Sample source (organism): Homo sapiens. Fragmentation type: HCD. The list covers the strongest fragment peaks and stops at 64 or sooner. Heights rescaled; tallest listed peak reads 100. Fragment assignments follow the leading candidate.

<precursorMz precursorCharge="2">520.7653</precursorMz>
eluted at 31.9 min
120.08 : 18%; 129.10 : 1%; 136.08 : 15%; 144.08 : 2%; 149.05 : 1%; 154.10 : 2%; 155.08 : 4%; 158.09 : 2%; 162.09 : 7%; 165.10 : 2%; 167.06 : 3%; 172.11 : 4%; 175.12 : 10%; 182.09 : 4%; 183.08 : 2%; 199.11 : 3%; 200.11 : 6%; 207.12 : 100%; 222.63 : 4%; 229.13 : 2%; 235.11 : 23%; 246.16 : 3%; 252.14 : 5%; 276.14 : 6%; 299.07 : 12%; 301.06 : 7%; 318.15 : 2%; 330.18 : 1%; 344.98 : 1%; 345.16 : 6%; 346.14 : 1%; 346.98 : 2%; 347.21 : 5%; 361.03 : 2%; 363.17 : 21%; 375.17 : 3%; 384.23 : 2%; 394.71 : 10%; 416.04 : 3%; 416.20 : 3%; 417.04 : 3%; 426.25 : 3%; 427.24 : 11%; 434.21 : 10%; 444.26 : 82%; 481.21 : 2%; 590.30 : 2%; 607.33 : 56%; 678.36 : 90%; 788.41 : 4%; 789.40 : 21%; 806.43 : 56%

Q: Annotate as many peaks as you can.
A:
175.12,y_1 +R
246.16,y_2 +A
347.21,y_3 +T
444.26,y_4 +P
222.63,y_4(2+)
607.33,y_5 +Y
678.36,y_6 +A
806.43,y_7 +Q
235.11,b_2 +SF
363.17,b_3 +Q
434.21,b_4 +A
158.09,y_1-NH3
229.13,y_2-NH3
330.18,y_3-NH3
426.25,y_4-H2O
427.24,y_4-NH3
590.30,y_5-NH3
788.41,y_7-H2O
789.40,y_7-NH3
394.71,y_7-H2O(2+)
345.16,b_3-H2O
346.14,b_3-NH3
416.20,b_4-H2O
207.12,a_2
172.11,internal-QA-CO
199.11,internal-PT
200.11,internal-QA
276.14,internal-FQ
120.08,F immonium
136.08,Y immonium

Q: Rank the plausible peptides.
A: SFQAYPTAR (confidence 99%)

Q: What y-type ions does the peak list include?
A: y1, y2, y3, y4, y5, y6 and y7.

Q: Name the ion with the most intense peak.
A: The peak at m/z 207.12 comes from a_2, that is, the first 2 residues (SF), charge 1+, minus CO.

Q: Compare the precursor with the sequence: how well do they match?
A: The error is +7.1 ppm, given a calculated m/z of 520.7616.

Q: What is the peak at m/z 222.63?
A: The peak at m/z 222.63 is the ion y_4(2+), which here means the last 4 residues (PTAR), charge 2+.